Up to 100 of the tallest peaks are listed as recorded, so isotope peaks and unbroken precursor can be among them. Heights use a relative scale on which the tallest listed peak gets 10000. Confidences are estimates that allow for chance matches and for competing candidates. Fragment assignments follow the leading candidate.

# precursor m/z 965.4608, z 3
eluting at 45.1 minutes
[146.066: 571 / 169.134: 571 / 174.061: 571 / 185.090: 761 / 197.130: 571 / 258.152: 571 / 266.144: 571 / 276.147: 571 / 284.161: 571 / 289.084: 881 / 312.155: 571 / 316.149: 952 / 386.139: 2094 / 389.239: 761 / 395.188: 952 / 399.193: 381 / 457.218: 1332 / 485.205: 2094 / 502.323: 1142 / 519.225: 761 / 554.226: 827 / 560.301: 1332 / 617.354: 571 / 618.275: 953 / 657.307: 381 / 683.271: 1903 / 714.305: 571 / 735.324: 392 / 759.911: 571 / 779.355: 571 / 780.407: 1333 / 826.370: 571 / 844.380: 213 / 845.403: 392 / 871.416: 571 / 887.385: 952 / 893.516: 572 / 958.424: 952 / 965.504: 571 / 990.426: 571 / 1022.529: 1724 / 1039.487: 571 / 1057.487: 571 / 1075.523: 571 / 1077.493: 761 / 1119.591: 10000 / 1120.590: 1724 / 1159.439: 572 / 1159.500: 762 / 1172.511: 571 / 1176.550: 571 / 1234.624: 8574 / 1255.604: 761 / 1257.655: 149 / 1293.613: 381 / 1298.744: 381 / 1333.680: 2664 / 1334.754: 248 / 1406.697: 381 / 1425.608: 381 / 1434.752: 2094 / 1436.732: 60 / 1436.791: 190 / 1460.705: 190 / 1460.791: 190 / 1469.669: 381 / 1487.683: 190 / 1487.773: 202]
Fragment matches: 1119.591 (y9+), 1234.624 (y10+), 1333.680 (y11+), 386.139 (b3+), 485.205 (b4+), 1434.752 (y12+), 683.271 (b6-H2O+), 1022.529 (y8+), 1120.590 (y9+ 13C), 780.407 (y6+), 560.301 (y9++), 502.323 (y4+), 618.275 (int PEIYD), 316.149 (int VSE), 289.084 (b2+), 554.226 (b5-H2O+), 389.239 (y3+), 146.066 (a1+), 169.134 (int PV-CO), 174.061 (b1+), 197.130 (int PV), 284.161 (int PVS), 312.155 (int DPV), 617.354 (y5+)
Candidate peptides:
1) [Acetyl]-MDPVSEWGNTSLTTVDPEIYDLIEK, confident
Chemical formula: C128H196N28O46S; Explained intensity: 66%; Source protein: Serine hydroxymethyltransferase (CEY00_Acc08799, A0A2R6R8Q7); Residues: 1-25

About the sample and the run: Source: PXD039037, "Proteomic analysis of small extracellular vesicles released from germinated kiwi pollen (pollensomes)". The biological material was derived from Actinidia chinensis. Recorded for this sample: material: extracellular vesicles from pollen; treatment: germinated pollen; medium: germination medium (10% sucrose, boric acid, calcium nitrate). Digestion of the proteins employed trypsin. The instrument used was TripleTOF 6600.